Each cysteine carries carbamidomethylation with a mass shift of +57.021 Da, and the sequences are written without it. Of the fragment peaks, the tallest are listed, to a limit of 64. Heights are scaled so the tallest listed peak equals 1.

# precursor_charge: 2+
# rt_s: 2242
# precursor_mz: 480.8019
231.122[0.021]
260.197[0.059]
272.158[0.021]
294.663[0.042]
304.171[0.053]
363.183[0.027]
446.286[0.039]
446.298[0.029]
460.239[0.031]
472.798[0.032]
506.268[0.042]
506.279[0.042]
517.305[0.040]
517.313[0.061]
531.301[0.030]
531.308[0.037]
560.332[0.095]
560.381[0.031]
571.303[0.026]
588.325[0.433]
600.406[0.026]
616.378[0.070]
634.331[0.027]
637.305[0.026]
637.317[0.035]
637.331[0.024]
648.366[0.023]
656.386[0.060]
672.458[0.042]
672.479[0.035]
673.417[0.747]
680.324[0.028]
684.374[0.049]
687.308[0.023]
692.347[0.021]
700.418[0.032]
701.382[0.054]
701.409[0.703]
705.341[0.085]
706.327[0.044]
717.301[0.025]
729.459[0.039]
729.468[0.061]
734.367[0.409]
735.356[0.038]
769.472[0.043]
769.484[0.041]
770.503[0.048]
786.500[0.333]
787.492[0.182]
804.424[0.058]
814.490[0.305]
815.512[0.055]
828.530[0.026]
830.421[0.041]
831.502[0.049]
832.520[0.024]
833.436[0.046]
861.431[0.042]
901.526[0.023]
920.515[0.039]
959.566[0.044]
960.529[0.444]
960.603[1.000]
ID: RFGIGGILK, 0.99
Formula: C45H77N13O10; Calculated mass: 959.5916 Da; Precursor mass error: -2.5 ppm; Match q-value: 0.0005; From protein: Outer membrane protein assembly factor BamA (bamA, A0A3M7TE86); Location: 231-239; Species: Chryseobacterium nematophagum; Observed mass: 959.589 Da; Residues the ladder does not order: R1-F2, I4-G5
Labelled peaks: {"y2": 260.20, "y6": 600.41, "b2": 304.17, "b5": 531.30, "b6": 588.33, "b6++": 294.66, "b7": 701.41, "b8": 814.49, "b6-NH3": 571.30, "b7-NH3": 684.37, "a6": 560.33, "a7": 673.42, "a8": 786.50}

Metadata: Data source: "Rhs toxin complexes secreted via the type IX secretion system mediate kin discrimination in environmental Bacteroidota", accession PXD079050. Source organism: Chryseobacterium nematophagum. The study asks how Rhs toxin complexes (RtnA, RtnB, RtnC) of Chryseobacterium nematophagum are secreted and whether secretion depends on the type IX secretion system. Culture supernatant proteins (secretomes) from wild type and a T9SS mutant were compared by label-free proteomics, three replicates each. The sample: material: culture supernatant (secreted proteins); time: overnight culture; extract: TCA precipitation. Protease for the digest: trypsin. Mass spectrometer: timsTOF HT.